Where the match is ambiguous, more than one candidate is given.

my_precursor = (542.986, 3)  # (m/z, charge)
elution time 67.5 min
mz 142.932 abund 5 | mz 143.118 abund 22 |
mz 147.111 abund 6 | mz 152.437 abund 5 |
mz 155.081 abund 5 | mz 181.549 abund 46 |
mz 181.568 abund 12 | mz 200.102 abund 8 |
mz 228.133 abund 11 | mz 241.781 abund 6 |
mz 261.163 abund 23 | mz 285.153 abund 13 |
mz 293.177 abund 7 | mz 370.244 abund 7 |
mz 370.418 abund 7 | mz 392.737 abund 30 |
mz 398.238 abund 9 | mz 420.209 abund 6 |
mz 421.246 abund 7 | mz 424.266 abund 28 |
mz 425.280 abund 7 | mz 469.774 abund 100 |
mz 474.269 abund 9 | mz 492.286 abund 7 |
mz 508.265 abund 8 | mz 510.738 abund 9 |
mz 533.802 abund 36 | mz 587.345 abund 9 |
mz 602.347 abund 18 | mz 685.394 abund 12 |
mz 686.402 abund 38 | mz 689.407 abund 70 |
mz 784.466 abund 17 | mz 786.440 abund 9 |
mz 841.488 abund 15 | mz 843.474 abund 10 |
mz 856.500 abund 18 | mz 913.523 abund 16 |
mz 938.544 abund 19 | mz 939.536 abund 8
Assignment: RPAVPPAPGPGQLTLR
Confidence in the match: fairly high, 90%
PTMs: none | Molecular formula: C73H123N23O19 | Monoisotopic mass: 1625.9366 Da | Cleavages seen: 5 of 15 | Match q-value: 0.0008 | Protein match: Synaptic vesicle membrane protein VAT-1 homolog (Vat1, Q62465) | Neutral mass: 1625.936 Da | Termini: one end was not made by the enzyme
Peak annotations:
  469.77 y9++
  689.41 b7+
  392.74 y7++
  424.27 b4+
  261.16 b5++
  938.54 y9+
  602.35 y12++
  784.47 y7+
  841.49 y8+
  421.25 y8++
  155.08 internal PG

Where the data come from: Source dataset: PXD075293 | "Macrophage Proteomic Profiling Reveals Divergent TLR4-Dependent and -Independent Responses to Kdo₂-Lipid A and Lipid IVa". The material is from Mus musculus. Sample details: strain: immortalized bone-marrow-derived macrophages (iBMDM); material: cells; genotype: AOAH knockout; treatment: Pam3CSK4 priming then transfected Kdo2-lipid A (double stimulation); time: 6 h priming then 24 h transfection. Enzymatic digestion was performed using trypsin. The mass spectrometer used was LTQ Orbitrap Elite, with HCD as the fragmentation method.